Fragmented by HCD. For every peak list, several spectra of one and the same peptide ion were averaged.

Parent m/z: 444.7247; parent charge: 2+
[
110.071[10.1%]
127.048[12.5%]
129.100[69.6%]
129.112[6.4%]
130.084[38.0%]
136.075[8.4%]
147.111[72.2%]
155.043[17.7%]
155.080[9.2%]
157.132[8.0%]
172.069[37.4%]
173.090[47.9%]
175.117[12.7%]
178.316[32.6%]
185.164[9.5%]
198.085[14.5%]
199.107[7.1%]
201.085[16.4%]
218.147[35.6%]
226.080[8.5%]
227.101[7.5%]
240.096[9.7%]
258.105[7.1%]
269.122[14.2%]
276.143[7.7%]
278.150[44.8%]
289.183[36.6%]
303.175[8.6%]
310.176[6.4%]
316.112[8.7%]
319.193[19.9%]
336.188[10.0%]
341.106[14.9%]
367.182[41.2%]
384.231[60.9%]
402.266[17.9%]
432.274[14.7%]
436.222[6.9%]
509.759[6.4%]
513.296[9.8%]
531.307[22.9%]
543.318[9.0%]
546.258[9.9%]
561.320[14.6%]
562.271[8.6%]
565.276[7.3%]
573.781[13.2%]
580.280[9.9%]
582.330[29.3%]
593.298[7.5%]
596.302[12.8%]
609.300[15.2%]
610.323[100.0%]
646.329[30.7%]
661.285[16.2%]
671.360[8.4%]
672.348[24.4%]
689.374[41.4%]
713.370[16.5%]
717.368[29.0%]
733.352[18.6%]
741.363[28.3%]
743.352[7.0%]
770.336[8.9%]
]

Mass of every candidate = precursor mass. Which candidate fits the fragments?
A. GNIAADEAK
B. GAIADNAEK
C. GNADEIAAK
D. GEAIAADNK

GNADEIAAK, option C.

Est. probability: 99%
Marked peaks:
147.111 → y1
129.100 → y1-H2O
130.084 → y1-NH3
172.069 → b2
289.183 → y3
218.147 → y2
646.329 → y6
717.368 → y7
531.307 → y5
402.266 → y4
155.043 → b2-NH3
341.106 → b4-NH3
513.296 → y5-H2O
316.112 → int(ADE)
226.080 → b3-NH3